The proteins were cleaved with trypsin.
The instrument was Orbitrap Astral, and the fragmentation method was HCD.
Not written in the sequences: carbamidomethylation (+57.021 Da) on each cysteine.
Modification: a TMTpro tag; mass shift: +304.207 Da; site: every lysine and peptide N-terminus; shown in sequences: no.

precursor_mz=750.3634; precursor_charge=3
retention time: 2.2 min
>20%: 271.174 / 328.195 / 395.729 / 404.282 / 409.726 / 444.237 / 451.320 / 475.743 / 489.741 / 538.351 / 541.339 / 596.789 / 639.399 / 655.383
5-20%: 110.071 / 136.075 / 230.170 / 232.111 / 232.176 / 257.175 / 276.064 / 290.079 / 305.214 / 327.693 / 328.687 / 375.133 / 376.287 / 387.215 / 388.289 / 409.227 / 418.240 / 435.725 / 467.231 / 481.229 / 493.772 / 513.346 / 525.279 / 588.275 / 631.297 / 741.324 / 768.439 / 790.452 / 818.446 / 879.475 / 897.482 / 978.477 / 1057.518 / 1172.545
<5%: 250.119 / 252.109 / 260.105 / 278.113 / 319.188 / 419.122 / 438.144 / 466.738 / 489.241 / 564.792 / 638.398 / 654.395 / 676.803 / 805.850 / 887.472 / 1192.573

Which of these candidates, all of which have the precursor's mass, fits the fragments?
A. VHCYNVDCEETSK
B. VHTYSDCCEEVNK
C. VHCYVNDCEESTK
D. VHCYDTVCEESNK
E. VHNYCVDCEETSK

Pick E, VHNYCVDCEETSK.

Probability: 0.99
Annotation:
110.071	imm(H)
136.075	imm(Y)
232.111	CV-CO internal
250.119	NY-CO internal
252.109	HN internal
260.105	CV internal
271.174	b2++
276.064	DC internal
278.113	NY internal
290.079	CE internal
305.214	tag ion
319.188	b3-H2O++
328.195	b3++
375.133	CVD internal
376.287	a1
404.282	b1
409.726	b4++
419.122	CEE internal
438.144	NYC internal
451.320	y1
481.229	b5-NH3++
489.741	b5++
513.346	a2
538.351	y2
541.339	b2
588.275	b7-NH3++
596.789	b7++
639.399	y3
655.383	b3
676.803	b8++
741.324	b9++
768.439	y4
790.452	a4
805.850	b10++
818.446	b4
879.475	y5-H2O
897.482	y5
978.477	b5
1057.518	y6
1172.545	y7
1192.573	b7